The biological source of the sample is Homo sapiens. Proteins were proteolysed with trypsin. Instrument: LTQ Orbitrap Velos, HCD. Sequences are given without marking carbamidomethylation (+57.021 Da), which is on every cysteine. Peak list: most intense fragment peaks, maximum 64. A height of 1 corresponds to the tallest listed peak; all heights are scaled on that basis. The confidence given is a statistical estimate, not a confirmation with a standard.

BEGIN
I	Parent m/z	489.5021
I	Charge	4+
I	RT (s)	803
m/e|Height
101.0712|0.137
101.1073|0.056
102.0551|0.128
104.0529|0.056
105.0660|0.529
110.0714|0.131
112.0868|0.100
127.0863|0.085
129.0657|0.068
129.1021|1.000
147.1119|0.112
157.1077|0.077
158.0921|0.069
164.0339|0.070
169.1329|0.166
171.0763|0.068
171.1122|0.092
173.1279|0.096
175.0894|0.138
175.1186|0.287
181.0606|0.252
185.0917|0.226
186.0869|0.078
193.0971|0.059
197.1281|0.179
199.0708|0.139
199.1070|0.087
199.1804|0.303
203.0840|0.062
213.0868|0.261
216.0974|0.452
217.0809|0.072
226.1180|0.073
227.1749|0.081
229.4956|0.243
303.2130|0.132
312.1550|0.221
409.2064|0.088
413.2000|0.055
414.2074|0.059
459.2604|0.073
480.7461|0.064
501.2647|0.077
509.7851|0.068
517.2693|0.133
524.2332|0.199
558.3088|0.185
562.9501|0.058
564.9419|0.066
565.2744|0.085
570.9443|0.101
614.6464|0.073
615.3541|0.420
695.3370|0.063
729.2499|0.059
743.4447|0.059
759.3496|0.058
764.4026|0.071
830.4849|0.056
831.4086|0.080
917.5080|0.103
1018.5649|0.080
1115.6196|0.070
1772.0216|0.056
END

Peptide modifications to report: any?
No, none.

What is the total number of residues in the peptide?
Its length is 18 residues.

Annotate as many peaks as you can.
175.12: y1 +R, 303.21: y2 +K, 615.35: y5 +PQS, 743.44: y6 +K, 830.48: y7 +S, 917.51: y8 +S, 459.26: y8 2+, 1018.56: y9 +T, 509.79: y9 2+, 1115.62: y10 +P, 558.31: y10 2+, 764.40: y14 2+, 216.10: b2 +SQ, 157.11: y1-H2O, 158.09: y1-NH3, 501.26: y9-NH3 2+, 199.07: b2-NH3, 312.16: int. DPV, 409.21: int. PDPV, 413.20: int. PVDT, 524.23: int. PDPVD, 101.07: Imm-Q, 101.11: Imm-K, 112.09: Imm-R-NH3

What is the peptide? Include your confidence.
SQPDPVDTPTSSKPQSKR (prob. 99%)